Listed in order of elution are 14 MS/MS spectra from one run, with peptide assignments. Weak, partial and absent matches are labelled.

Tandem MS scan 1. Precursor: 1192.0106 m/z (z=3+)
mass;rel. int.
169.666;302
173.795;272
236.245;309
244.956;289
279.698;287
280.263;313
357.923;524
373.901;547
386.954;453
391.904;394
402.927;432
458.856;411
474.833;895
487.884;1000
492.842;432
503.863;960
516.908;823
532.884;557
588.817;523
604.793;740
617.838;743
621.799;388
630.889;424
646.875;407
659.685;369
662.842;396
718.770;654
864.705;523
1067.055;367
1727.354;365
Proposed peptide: no confident match

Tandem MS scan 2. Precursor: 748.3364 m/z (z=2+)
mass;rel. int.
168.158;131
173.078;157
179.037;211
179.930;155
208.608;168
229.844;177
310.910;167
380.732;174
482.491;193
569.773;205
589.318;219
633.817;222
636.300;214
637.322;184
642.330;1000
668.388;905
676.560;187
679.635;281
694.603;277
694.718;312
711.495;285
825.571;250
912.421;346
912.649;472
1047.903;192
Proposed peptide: unknown

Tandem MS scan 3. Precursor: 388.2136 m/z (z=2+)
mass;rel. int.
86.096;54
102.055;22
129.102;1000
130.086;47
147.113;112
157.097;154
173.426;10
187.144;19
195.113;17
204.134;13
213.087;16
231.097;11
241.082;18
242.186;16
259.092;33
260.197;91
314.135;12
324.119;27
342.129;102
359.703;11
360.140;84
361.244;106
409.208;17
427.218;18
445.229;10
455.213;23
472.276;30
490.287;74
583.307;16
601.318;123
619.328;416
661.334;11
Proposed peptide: GVEETLK
Match confidence: 95%
Formula: C33H58N8O13
Calculated monoisotopic mass: 774.4123 Da
Ion assignments:
147.113,y1 +K
260.197,y2 +L
361.244,y3 +T
490.287,y4 +E
619.328,y5 +E
359.703,y6++ +V
157.097,b2 +GV
130.086,y1-NH3
242.186,y2-H2O
472.276,y4-H2O
601.318,y5-H2O
129.102,a2
213.087,ET-H2O internal
231.097,ET internal
241.082,EE-H2O internal
259.092,EE internal
342.129,EET-H2O internal
360.140,EET internal
86.096,L/I immonium
102.055,E immonium

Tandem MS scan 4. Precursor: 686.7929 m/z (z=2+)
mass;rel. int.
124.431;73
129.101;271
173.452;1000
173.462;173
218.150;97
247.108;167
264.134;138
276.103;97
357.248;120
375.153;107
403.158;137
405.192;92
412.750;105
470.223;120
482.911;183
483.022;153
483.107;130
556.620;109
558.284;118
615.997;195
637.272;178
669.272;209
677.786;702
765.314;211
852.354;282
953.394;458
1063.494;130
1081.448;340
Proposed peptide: QYQTSC[+58.0055]NSVER
Match confidence: 90%
Ion assignments:
765.314,y6
852.354,y7 +S
953.394,y8 +T
1081.448,y9 +Q
403.158,b3-NH3
264.134,a2
677.786,precursor-H2O++

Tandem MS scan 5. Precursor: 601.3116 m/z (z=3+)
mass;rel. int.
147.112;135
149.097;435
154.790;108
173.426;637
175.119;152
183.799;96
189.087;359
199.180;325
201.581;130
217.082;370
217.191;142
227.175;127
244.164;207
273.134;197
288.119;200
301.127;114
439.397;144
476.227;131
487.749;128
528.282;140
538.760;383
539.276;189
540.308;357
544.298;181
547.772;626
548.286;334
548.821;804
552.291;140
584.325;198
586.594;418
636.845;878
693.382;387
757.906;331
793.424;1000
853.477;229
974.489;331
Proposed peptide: SEAELPARVEEVHHAK
Match confidence: 90%
Formula: C77H124N24O26
Calculated monoisotopic mass: 1800.9119 Da
Ion assignments:
147.112,y1 +K
636.845,y11++
693.382,y12++ +L
757.906,y13++ +E
793.424,y14++ +A
217.082,b2 +SE
288.119,b3 +A
189.087,a2

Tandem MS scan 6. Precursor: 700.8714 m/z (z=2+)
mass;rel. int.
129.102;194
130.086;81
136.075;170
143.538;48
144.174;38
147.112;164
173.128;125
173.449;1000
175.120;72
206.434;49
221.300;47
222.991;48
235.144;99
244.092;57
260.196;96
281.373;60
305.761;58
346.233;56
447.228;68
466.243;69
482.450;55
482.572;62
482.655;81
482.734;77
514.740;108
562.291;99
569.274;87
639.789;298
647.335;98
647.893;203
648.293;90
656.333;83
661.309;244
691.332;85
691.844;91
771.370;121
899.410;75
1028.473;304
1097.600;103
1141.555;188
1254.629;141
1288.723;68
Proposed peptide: RLEQEDQEILK
Match confidence: 90%
Formula: C59H101N17O22
Calculated monoisotopic mass: 1399.7307 Da
Ion assignments:
147.112,y1 +K
260.196,y2 +L
656.333,b5
771.370,b6 +D
899.410,b7 +Q
1028.473,b8 +E
514.740,b8++
1141.555,b9 +I
1254.629,b10 +L
129.102,y1-H2O
130.086,y1-NH3

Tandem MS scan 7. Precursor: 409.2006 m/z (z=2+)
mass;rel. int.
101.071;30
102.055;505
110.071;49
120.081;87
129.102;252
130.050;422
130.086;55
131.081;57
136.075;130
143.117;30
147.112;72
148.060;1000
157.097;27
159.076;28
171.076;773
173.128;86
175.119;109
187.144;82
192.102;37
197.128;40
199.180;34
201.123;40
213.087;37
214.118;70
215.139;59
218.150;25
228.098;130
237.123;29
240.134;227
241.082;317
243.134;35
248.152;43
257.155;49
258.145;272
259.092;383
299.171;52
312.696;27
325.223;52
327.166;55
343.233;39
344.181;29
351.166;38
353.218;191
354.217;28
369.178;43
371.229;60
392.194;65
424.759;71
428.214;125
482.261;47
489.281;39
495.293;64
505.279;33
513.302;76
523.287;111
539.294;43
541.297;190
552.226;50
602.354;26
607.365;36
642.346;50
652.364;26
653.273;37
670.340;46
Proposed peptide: unassigned

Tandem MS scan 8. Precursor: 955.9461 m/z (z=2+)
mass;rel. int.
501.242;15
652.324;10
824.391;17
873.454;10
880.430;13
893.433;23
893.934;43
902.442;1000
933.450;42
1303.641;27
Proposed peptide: none found

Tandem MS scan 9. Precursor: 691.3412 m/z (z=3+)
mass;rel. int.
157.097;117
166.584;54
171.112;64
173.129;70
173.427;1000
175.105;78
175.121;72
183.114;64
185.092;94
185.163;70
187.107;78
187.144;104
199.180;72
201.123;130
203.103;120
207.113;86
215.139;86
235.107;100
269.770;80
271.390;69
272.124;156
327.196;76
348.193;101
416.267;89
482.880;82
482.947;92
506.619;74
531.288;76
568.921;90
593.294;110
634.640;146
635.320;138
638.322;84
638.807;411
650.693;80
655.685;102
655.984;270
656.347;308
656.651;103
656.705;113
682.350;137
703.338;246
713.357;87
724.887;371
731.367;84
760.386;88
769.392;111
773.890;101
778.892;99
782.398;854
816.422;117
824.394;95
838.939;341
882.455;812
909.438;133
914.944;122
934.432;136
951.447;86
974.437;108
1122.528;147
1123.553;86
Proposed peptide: not identified

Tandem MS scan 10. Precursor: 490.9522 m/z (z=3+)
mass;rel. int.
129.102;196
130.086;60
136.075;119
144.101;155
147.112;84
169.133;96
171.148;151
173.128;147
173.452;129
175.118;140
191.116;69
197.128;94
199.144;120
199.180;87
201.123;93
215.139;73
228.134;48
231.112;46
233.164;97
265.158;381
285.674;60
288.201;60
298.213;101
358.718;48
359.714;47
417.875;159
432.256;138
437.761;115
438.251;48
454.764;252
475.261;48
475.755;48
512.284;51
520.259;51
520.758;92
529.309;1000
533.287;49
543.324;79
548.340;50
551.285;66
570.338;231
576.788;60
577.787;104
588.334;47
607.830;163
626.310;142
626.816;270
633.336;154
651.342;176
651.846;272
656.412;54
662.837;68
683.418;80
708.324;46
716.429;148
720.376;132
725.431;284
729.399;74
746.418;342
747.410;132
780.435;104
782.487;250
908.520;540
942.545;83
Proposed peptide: VKGYANLPVPGLSR
Match confidence: 90%
Formula: C67H111N19O18
Calculated monoisotopic mass: 1469.8354 Da
Ion assignments:
175.118,y1 +R
432.256,y4 +GLS
529.309,y5 +P
265.158,y5++
725.431,y7 +PV
633.336,b6
746.418,b7 +L
942.545,b9 +PV
512.284,y5-NH3
729.399,b7-NH3
136.075,Y immonium

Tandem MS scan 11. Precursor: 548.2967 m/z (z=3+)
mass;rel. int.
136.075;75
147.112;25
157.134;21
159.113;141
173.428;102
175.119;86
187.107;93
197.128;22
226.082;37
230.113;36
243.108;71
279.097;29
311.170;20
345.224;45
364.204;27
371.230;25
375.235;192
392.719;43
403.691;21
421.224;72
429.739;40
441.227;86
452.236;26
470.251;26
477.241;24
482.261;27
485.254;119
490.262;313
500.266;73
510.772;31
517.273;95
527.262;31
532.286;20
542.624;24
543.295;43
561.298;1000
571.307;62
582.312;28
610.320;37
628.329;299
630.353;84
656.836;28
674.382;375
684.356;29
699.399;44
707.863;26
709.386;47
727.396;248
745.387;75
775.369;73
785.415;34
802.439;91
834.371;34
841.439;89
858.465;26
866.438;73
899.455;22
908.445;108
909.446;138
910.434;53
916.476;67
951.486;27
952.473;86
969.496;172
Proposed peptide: unknown

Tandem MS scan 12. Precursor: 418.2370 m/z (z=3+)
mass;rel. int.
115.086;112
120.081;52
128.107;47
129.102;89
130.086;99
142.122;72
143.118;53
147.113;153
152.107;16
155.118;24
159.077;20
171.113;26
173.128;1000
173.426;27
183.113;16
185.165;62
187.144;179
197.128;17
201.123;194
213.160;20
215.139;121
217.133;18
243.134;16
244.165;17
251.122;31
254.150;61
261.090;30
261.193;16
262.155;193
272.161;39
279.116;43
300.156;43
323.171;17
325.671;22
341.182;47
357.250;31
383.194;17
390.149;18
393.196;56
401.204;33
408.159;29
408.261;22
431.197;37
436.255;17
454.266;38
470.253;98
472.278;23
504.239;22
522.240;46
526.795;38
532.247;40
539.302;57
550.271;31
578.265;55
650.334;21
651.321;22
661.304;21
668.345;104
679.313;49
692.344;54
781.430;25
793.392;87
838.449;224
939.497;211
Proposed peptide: SLLTGAAVIHDR
Match confidence: 30%
Ion assignments:
781.430,y7
838.449,y8 +G
939.497,y9 +T
470.253,y9++
526.795,y10++ +L
201.123,b2 +SL
472.278,b5 +LTG
183.113,b2-H2O
454.266,b5-H2O
173.128,a2
143.118,AV-CO internal
159.077,TG internal
171.113,AV internal
185.165,VI-CO internal
187.144,LT-CO internal
197.128,LT-H2O internal
213.160,VI internal
215.139,LT internal
254.150,LTG-H2O internal
272.161,LTG internal

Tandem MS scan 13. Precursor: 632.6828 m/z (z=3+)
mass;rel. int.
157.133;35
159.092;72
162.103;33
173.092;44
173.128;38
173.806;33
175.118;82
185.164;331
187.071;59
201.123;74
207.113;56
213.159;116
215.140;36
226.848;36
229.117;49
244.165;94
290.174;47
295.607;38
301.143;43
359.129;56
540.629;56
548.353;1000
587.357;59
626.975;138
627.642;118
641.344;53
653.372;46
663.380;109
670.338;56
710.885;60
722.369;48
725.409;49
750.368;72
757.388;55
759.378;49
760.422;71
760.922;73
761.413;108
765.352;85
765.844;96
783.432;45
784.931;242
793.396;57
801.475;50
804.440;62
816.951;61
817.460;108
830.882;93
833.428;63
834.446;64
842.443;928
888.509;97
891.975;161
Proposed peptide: IVDGWDDPRLVSIAALR
Match confidence: 90%
Formula: C85H138N24O25
Calculated monoisotopic mass: 1895.0265 Da
Ion assignments:
175.118,y1 +R
548.353,y10++
663.380,y12++ +DD
784.931,y14++ +GW
842.443,y15++ +D
891.975,y16++ +V
213.159,b2 +IV
185.164,a2
173.128,SI-CO internal
201.123,SI internal
159.092,W immonium

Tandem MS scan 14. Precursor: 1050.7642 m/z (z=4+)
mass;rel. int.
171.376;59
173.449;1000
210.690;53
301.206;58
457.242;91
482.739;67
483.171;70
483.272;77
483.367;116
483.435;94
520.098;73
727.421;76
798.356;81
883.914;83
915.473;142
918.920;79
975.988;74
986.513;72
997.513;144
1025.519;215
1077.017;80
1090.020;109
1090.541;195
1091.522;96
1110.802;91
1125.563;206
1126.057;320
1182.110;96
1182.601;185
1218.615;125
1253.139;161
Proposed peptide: unknown

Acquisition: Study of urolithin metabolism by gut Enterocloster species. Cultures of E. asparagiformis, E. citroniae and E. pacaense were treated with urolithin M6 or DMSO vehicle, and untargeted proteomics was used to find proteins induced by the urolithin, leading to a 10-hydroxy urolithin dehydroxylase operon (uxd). Conditions of this sample: material: cell lysate; treatment: vehicle (DMSO); time: 4 h. The protease here was trypsin. Instrument used: Orbitrap Fusion.